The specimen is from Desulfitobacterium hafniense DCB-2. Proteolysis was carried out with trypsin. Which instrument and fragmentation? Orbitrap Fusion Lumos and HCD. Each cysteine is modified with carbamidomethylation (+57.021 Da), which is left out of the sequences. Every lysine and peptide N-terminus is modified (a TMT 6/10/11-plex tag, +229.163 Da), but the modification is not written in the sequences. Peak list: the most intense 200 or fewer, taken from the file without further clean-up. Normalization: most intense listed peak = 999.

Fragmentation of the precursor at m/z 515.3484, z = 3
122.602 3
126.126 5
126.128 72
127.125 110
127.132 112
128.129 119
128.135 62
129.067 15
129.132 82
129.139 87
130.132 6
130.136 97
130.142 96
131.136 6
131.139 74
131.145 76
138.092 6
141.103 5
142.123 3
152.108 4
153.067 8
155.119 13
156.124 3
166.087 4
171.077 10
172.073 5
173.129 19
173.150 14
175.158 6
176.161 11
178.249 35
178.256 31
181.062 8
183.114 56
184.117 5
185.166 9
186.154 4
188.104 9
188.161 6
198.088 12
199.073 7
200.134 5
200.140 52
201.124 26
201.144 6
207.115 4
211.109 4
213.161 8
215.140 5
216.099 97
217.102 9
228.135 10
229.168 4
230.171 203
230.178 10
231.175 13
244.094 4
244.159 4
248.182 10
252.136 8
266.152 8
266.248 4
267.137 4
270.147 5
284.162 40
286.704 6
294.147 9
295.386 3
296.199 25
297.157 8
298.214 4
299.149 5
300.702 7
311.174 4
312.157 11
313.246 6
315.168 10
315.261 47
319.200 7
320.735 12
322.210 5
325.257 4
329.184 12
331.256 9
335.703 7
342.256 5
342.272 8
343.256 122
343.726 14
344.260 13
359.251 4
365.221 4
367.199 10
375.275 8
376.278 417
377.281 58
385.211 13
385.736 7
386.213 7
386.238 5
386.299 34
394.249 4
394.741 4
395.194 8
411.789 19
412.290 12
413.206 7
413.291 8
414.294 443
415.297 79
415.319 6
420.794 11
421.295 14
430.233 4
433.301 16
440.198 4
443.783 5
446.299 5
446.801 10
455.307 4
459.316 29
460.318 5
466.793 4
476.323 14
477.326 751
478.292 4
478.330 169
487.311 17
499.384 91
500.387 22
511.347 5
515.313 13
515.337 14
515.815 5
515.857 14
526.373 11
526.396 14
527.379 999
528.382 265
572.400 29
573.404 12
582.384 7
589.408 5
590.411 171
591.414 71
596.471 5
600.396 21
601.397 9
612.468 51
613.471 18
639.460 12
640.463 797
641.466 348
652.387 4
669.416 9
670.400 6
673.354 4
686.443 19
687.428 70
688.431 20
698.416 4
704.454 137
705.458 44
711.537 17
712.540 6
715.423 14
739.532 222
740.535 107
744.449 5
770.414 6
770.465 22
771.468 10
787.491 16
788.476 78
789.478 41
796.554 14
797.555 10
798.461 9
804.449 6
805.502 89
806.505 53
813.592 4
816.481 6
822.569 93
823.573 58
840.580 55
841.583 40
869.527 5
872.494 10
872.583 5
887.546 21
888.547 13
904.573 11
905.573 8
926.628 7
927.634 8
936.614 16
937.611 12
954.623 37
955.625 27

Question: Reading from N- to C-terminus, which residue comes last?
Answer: Lysine (K)

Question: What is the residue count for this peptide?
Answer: Peptide length = 10 residues.

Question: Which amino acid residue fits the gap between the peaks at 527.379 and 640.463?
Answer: The observed gap, 113.084, agrees with the residue mass of leucine or isoleucine (L/I), 113.084.

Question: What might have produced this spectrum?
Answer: IAIIVTNLTK (confidence 0.99)

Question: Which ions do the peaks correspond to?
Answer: tag reporter 126.126; tag reporter 126.128; tag reporter 127.125; tag reporter 127.132; tag reporter 128.129; tag reporter 128.135; tag reporter 129.132; tag reporter 129.139; tag reporter 130.132; tag reporter 130.136; tag reporter 130.142; tag reporter 131.136; tag reporter 131.139; tag reporter 131.145; int VT-CO 173.129; int VT-H2O 183.114; int VT-H2O isotope 184.117; int IV-CO 185.166; int TN-CO 188.104; int TN-H2O 198.088; int NL-CO 200.140; int VT 201.124; int NL-CO isotope 201.144; int IV 213.161; int LT 215.140; int TN 216.099; int TN isotope 217.102; int NL 228.135; intact tag 230.171; intact tag isotope 231.175; y3-H2O++ 286.704; int VTN-H2O 297.157; int AII 298.214; int TNL-H2O 311.174; int VTN 315.168; a1 315.261; int TNL 329.184; b1 343.256; y4-H2O++ 343.726; b1 isotope 344.260; y1-NH3 359.251; y1 376.278; y1 isotope 377.281; a2 386.299; y5-H2O++ 394.249; y5-NH3++ 394.741; b2 414.294; b2 isotope 415.297; int TNLT 430.233; y6-H2O++ 443.783; y2-H2O 459.316; y2-H2O isotope 460.318; y2 477.326; y2 isotope 478.330; a3 499.384; a3 isotope 500.387; b3 527.379; b3 isotope 528.382; y3-H2O 572.400; y3-H2O isotope 573.404; y3 590.411; y3 isotope 591.414; a4 612.468; a4 isotope 613.471; b4 640.463; b4 isotope 641.466; y4-H2O 686.443; y4-NH3 687.428; y4-NH3 isotope 688.431; y4 704.454; y4 isotope 705.458; a5 711.537; a5 isotope 712.540; b5 739.532; b5 isotope 740.535; y5-H2O 787.491; y5-NH3 788.476; y5-NH3 isotope 789.478; y5 805.502; y5 isotope 806.505; b6-H2O 822.569; b6-H2O isotope 823.573; b6 840.580; b6 isotope 841.583; y6-NH3 887.546; y6-NH3 isotope 888.547; y6 904.573; y6 isotope 905.573; a7 926.628; a7 isotope 927.634; b7-H2O 936.614; b7-H2O isotope 937.611; b7 954.623; b7 isotope 955.625

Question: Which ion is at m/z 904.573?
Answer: It is y6 at m/z 904.573: the last 6 residues (VTNLTK), charge 1+.

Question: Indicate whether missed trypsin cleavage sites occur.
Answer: No.

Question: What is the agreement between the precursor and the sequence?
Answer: Expected m/z 515.3444; deviation +7.7 ppm.

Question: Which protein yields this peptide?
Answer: Citrate lyase alpha chain (Dhaf_4206, B8FTX1), residues 414 to 423.